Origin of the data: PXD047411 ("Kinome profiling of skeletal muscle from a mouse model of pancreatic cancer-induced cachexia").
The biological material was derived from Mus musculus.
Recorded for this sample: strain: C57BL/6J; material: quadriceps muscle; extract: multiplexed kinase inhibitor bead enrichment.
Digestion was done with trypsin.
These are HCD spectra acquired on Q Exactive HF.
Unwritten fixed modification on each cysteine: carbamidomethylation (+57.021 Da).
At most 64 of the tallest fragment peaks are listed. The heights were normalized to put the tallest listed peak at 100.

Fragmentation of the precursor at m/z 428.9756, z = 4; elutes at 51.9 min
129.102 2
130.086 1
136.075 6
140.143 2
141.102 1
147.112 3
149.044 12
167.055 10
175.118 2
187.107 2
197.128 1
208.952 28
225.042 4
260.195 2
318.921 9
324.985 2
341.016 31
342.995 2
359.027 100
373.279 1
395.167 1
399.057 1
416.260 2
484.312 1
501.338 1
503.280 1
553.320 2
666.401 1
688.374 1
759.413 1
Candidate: T[-18.0106]PGAMEHELVLHQLR [15%] or TPGAME[-18.0106]HELVLHQLR [10%] or TPGAMEHE[-18.0106]LVLHQLR [10%]
The doubt is over which residue is modified.
Neutral mass: 1711.873 Da
Ion assignments for the first candidate: 175.118 -> y(1); 416.260 -> y(3); 553.320 -> y(4); 666.401 -> y(5)